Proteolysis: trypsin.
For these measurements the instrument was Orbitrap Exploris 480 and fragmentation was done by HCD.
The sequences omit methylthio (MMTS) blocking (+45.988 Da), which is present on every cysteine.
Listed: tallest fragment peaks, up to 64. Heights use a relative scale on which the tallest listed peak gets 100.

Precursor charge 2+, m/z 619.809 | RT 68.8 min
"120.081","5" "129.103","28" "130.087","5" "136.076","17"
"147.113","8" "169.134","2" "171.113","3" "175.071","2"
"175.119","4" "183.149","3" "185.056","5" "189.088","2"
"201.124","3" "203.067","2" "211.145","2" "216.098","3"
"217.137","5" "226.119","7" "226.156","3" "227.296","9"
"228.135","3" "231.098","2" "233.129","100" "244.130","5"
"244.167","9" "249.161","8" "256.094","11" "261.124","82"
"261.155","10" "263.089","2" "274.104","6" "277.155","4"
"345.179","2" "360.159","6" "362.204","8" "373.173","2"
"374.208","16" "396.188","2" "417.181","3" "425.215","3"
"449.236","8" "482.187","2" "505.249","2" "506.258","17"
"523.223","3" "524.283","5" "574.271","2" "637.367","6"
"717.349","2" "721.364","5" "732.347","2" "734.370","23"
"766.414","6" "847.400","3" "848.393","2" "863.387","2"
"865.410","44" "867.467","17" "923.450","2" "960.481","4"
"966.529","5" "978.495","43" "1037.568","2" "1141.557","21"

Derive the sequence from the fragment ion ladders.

The precursor m/z of 619.809 at charge 2+ translates to a neutral mass of 1237.603 Da.

y-ion series, C-terminus onward, starting at 19.018 (water plus a proton):
y1 147.113: +128.095 = K
y2 261.155: +114.042 = N
y3 362.204: +101.049 = T
y4 449.236: +87.032 = S
y5 506.258: +57.022 = G
y7 734.370: +228.112 = a gap that may be D + L/I, or E + V, or M + P (this step gives no order)
y8 865.410: +131.040 = M
y9 978.495: +113.085 = L/I
y10 1141.557: +163.062 = Y
The last y ion falls 97.05 short of MH+, which corresponds to P

For the b series, read from the N-terminus and start from a proton (1.007):
b2 261.124: +260.117 = a gap that may be L/I + M(+15.99), or P + Y (this step gives no order)
b3 374.208: +113.084 = L/I
b4 505.249: +131.041 = M

Result: PYLM<gap 228.112>GSTNK, incomplete where a mass is shown. Leu and Ile weigh the same, so both are written L.

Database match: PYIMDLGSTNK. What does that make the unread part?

- DL: calculated 228.111, observed 228.112
Peptide mass: 1237.601 Da (calculated).

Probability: 99%
Annotated peaks: 129.103: y(1)-H2O | 130.087: y(1)-NH3 | 136.076: imm Y | 147.113: y(1) | 171.113: int(LG) | 189.088: int(ST) | 216.098: int(TN) | 233.129: a(2) | 244.130: y(2)-NH3 | 249.161: int(YI-CO) | 261.124: b(2) | 261.155: y(2) | 277.155: int(YI) | 345.179: y(3)-NH3 | 360.159: int(IMD) | 362.204: y(3) | 373.173: int(DLGS) | 374.208: b(3) | 417.181: int(MDLG) | 449.236: y(4) | 505.249: b(4) | 506.258: y(5) | 523.223: int(YIMD) | 717.349: y(7)-NH3 | 734.370: y(7) | 847.400: y(8)-H2O | 865.410: y(8) | 960.481: y(9)-H2O | 978.495: y(9) | 1141.557: y(10)